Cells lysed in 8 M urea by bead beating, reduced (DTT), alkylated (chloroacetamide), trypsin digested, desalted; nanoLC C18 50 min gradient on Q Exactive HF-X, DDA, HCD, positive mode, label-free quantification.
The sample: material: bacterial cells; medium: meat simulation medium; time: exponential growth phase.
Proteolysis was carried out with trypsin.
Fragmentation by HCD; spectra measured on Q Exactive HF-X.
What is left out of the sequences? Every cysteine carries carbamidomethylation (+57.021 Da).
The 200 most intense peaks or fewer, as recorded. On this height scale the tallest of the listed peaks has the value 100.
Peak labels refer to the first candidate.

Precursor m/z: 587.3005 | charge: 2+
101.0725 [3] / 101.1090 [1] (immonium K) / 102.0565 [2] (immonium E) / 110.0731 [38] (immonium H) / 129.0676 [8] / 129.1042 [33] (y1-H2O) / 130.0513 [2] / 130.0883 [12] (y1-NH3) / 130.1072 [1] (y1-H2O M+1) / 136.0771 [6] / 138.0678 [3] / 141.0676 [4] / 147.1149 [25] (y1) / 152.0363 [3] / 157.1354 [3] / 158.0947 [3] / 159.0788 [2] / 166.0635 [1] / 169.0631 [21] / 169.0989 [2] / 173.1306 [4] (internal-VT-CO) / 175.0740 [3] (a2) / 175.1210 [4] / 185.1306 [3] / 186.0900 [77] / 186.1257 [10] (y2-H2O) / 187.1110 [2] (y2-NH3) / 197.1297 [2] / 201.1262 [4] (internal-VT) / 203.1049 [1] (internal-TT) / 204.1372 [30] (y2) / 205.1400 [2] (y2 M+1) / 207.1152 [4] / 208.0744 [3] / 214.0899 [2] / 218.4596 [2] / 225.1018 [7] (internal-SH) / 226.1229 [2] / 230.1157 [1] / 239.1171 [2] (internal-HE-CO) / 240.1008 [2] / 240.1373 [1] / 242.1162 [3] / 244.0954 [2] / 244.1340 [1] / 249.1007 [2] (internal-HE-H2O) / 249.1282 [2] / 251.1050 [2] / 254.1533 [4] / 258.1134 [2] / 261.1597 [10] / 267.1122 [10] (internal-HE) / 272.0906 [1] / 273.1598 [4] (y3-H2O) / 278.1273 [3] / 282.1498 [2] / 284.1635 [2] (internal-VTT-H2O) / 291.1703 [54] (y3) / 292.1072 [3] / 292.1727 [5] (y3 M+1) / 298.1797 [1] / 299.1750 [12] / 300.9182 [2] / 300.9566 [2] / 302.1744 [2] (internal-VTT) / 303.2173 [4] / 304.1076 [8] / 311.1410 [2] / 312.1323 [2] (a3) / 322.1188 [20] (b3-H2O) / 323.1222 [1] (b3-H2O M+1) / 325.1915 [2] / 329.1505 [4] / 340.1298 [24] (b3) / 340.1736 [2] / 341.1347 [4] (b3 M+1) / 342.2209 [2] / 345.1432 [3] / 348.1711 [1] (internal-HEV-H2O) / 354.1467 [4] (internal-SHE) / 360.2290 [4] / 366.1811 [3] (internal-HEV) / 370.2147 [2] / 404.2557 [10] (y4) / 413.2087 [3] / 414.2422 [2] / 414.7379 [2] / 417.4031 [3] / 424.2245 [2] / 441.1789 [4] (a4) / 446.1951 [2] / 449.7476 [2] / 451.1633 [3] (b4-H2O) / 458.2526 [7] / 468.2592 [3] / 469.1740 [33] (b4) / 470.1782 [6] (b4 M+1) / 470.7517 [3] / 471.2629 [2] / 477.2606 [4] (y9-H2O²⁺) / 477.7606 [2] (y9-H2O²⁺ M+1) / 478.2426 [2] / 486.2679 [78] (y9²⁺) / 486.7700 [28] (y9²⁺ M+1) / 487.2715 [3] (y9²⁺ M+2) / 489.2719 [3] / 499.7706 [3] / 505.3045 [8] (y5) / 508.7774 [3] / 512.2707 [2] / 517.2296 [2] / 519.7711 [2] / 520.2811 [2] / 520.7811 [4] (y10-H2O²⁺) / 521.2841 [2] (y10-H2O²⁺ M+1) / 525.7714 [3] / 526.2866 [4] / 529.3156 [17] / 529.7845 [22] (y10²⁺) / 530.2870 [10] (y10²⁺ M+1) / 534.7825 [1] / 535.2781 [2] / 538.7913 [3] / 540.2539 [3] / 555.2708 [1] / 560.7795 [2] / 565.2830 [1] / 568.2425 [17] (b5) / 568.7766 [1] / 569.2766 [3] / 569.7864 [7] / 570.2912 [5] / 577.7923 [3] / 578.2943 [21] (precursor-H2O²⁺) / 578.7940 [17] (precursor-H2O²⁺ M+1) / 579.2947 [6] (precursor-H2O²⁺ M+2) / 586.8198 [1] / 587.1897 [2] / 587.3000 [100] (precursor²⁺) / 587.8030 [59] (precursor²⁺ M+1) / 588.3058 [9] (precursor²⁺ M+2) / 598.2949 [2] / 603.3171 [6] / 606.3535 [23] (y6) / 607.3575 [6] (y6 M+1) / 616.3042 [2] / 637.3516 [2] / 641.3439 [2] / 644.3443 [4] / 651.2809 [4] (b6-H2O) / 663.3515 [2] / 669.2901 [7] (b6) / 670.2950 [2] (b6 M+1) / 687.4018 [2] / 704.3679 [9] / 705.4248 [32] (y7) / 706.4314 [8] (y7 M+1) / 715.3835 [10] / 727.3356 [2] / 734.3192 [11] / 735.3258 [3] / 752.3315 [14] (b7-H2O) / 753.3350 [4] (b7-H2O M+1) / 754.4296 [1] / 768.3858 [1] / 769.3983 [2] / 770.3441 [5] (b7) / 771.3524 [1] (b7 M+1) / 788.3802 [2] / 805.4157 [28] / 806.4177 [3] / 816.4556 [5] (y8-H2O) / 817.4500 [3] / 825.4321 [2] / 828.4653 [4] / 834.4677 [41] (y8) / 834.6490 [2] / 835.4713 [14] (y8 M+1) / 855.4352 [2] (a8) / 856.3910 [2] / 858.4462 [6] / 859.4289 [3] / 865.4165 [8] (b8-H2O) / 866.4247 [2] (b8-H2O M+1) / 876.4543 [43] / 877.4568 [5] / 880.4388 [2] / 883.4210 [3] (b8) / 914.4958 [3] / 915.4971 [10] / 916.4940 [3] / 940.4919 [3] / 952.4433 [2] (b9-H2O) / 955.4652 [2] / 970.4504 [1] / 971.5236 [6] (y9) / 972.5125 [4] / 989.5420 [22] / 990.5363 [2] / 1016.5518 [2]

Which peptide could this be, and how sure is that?
DSHEVTTISGK
Certainty: firm

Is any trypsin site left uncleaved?
No missed sites.

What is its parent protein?
Response regulator transcription factor (RAK27_15070, A0AAW9JWJ3, Carnobacterium maltaromaticum), residues 141 to 151.

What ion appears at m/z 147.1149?
The ion y1 gives the peak at m/z 147.1149; it corresponds to the last residue (K), charge 1+.